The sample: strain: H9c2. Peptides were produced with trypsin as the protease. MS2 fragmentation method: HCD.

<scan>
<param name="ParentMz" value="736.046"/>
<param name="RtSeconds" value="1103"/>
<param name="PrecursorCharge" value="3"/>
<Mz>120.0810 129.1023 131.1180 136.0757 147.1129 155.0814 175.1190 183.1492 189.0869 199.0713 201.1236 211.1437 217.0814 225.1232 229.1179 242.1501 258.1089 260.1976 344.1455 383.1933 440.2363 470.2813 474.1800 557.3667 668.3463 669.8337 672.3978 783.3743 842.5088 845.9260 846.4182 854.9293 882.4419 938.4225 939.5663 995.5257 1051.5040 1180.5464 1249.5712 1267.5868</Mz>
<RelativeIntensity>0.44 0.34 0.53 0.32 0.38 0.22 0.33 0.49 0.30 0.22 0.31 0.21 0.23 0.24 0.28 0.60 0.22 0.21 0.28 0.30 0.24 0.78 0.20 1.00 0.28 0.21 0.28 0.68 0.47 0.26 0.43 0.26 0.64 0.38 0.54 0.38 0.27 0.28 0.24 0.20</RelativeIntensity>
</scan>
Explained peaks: 147.11: y1 | 260.20: y2 | 557.37: y5 | 672.40: y6 | 842.51: y8 | 939.57: y9 | 470.28: y9++ | 995.53: y18++ | 217.08: b2 | 474.18: b4 | 938.42: b8 | 1051.50: b9 | 1180.55: b10 | 1267.59: b11 | 129.10: y1-H2O | 199.07: b2-H2O | 1249.57: b11-H2O | 189.09: a2 | 155.08: int. PG | 201.12: int. SI | 229.12: int. DL | 258.11: int. QE | 383.19: int. PGID
Top candidate: DTQEIVHDLESPGIDPSIIK
ID confidence: very strong
Calculated mass: 2205.1165 Da; Explained intensity: 55%; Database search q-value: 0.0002; Precursor neutral mass: 2205.116 Da; Order not shown by the fragments: D1-T2, Q3-E4, I5-D8, G13-I14, P16-I18
Probably mixed in: TRLQQELDDLLVDLDHQR [z=3] - 175.12: y1 | 440.24: y3 | 668.35: y5 | 783.37: y6 | 882.44: y7